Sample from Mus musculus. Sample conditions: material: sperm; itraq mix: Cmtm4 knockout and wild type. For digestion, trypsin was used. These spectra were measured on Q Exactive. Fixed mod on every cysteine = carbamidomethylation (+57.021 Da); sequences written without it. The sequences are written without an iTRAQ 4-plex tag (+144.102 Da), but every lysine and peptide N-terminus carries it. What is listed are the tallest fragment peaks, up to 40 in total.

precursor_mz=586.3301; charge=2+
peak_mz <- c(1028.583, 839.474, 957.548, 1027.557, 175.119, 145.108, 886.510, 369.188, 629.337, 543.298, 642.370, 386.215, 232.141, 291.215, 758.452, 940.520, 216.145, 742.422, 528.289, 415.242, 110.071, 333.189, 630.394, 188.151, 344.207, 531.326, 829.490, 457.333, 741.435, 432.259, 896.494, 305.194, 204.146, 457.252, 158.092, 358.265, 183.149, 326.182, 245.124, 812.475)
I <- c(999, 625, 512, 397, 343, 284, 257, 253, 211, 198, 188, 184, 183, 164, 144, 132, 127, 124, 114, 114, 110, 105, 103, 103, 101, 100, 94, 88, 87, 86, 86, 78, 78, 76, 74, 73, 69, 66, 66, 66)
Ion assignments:
175.119  y1
386.215  y4
457.252  y5
528.289  y6
629.337  y7
742.422  y8
839.474  y9
232.141  b1
333.189  b2
940.520  b9
158.092  y1-NH3
369.188  y4-NH3
204.146  a1
305.194  a2
145.108  whole tag
Leading candidate: STPLTAAPGGR 99%
Molecular formula: C47[13C]3H86N15[15N]O16
Calculated mass: 1170.6479 Da
Precursor mass error: -1.9 ppm
Intensity explained: 39%
Cleavages seen: 9 of 10
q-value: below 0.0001
Protein: Vesicle transport through interaction with t-SNAREs homolog 1B (Vti1b, O88384)
Residues whose order the peaks leave open: P8-G9